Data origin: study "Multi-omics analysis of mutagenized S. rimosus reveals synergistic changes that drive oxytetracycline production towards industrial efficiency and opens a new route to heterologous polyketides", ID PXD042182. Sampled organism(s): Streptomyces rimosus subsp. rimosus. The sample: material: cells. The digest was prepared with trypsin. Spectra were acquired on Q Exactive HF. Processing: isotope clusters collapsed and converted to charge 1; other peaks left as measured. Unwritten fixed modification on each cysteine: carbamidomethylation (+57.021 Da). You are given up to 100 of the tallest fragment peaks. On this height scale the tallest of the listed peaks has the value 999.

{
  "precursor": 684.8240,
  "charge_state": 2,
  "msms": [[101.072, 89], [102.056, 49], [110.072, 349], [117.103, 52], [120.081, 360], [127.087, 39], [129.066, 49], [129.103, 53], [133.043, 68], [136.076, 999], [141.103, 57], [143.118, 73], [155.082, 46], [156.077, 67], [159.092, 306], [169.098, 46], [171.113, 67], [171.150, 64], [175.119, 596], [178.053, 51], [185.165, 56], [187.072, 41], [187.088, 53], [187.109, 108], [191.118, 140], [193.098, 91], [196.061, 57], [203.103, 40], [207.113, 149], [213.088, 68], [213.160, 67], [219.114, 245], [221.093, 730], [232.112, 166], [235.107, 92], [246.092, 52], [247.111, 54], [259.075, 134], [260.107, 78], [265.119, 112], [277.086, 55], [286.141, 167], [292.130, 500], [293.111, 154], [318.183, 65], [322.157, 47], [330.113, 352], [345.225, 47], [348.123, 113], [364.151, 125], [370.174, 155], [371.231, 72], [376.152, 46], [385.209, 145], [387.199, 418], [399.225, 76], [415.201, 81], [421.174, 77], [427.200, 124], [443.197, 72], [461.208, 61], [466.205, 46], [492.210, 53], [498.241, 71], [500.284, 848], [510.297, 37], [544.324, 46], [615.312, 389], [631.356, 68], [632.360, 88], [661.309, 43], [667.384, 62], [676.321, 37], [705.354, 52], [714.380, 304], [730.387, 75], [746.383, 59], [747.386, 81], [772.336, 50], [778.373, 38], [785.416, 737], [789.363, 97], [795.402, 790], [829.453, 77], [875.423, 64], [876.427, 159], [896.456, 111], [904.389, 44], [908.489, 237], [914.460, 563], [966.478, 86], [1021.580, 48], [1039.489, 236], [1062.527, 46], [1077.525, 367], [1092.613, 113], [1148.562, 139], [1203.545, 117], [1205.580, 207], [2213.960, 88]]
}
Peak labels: 136.076 (Y immonium), 500.284 (y4), 785.416 (y7), 221.093 (b2), 175.119 (y1), 914.460 (y8), 292.130 (b3), 387.199 (y3), 615.312 (y5), 1077.525 (y9), 714.380 (y6), 1205.580 (y11), 286.141 (int. AVD), 370.174 (y3-NH3), 293.111 (int. YE), 207.113 (int. AY-CO), 1148.562 (y10), 364.151 (int. AYE), 265.119 (int. YE-CO), 896.456 (y8-H2O), 235.107 (int. AY), 193.098 (a2), 101.072 (int. GA-CO), 421.174 (int. GAYE), 399.225 (int. AVDI), 143.118 (int. AV-CO), 213.088 (int. PD), 171.113 (int. AV), 129.066 (int. GA), 102.056 (E immonium)
Best hit: YGAYEAVDIPDR 0.99
Modified residues: none
Precursor mass error: -1.7 ppm
Cleavages seen: 10 of 11
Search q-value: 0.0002
Protein: 2-isopropylmalate synthase (leuA3, A0ABY3Z7C7)
Neutral mass: 1367.633 Da
Order not shown by the fragments: P10-D11